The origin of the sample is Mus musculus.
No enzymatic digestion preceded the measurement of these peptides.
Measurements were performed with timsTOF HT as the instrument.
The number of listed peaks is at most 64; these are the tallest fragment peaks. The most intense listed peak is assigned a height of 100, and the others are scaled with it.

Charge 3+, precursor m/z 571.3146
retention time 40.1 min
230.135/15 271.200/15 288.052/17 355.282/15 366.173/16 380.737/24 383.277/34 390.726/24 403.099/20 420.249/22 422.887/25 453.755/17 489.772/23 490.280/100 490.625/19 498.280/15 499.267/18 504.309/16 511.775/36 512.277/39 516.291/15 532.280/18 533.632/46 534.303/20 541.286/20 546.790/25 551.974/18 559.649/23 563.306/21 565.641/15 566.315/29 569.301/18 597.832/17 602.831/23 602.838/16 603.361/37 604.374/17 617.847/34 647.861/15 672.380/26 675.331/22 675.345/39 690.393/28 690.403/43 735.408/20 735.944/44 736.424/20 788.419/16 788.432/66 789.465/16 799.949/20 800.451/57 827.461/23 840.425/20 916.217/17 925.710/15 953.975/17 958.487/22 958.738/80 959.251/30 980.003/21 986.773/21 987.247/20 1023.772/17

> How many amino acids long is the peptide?
14 residues long.

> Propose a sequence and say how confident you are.
[Acetyl]-AEYLRLPHSLAMIR
Assignment confidence: almost certain, 99%
Other contenders: none

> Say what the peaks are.
490.280 [y4]; 603.361 [y5]; 690.393 [y6]; 827.461 [y7]; 799.949 [y13++]; 533.632 [y13+++]; 675.345 [b5]; 788.432 [b6]; 511.775 [b8++]; 672.380 [y6-H2O]; 453.755 [y8-H2O++]; 602.831 [b10-H2O++]; 565.641 [precursor-NH3+++]; 383.277 [internal LRL]; 512.277 [b8++ isotope]